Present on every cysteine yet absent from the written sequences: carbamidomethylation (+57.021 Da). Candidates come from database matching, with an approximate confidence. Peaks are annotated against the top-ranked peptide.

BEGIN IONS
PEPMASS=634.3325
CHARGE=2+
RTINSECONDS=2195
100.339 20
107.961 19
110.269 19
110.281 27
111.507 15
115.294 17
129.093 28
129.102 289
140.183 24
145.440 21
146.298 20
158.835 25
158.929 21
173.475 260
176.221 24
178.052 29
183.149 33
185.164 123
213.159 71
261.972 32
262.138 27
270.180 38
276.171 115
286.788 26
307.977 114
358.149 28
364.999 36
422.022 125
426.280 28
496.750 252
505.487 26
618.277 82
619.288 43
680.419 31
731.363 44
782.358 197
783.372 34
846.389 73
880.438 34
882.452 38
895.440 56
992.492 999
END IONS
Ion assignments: 992.492: y8; 129.102: y1-H2O; 496.750: y8++; 782.358: y6; 276.171: b2; 618.277: PIYDE internal; 895.440: y7; 731.363: PIYDEL internal; 619.288: y5; 262.138: y2
What it could be:
1. FKPIYDELDK [0.99]
Elemental formula: C60H90N12O18 | Calculated monoisotopic mass: 1266.6496 Da | Share of listed intensity explained: 59% | Taxon: Schizosaccharomyces japonicus

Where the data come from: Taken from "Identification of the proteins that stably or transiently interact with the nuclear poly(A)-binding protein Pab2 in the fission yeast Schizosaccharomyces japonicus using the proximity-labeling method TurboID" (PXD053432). Biological source: Schizosaccharomyces japonicus. The study asks which proteins stably or transiently associate with the nuclear poly(A)-binding protein Pab2 in fission yeast Schizosaccharomyces japonicus, as part of work on Pab2's role in centromeric heterochromatin. Biotinylated proteins from a strain expressing Pab2-TurboID were compared with those from the untagged parental strain. Sample details: material: vegetative cells; genotype: Pab2-TurboID fusion; treatment: bait: Pab2-TurboID proximity labeling; extract: streptavidin enrichment of biotinylated proteins. Proteolysis: trypsin. Instrument = Orbitrap Fusion; fragmentation = HCD.